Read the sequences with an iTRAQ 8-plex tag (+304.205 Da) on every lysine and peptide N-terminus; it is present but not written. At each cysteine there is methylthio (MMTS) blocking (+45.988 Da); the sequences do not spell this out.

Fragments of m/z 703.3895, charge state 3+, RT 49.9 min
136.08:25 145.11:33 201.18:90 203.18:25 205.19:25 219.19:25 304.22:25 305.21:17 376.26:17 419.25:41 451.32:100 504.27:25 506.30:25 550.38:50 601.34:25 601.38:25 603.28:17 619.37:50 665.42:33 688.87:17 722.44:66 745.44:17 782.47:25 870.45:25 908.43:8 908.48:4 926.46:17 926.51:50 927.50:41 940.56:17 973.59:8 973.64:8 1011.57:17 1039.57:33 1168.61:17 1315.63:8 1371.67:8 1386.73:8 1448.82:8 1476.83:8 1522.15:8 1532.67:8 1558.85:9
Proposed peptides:
1. NSIYSGLEAFGDVK 99%
Mods: only the fixed ones; Formula: C81[13C]14H150N22[15N]2O29; Monoisotopic mass: 2107.1411 Da; Precursor error: +2.6 ppm; Matched intensity: 42%; From protein: Hydroxymethylglutaryl-CoA synthase, cytoplasmic (HMGCS1, Q01581); Organism: Homo sapiens; Precursor neutral mass: 2107.147 Da
Fragment annotation:
  451.32 y(1) +K
  550.38 y(2) +V
  665.42 y(3) +D
  722.44 y(4) +G
  940.56 y(6) +AF
  419.25 b(1) +N
  506.30 b(2) +S
  619.37 b(3) +I
  1039.57 b(7)
  1168.61 b(8) +E
  1386.73 b(10) +AF
  908.48 b(6)-H2O
  136.08 imm(Y)

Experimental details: Material from Homo sapiens was analysed. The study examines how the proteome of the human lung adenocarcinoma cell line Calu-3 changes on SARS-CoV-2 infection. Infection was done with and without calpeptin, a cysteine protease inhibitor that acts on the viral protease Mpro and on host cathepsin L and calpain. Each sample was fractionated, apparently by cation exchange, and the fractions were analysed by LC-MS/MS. Sample details: strain: Calu-3; material: cells. Enzyme: trypsin. Which instrument? TripleTOF 5600.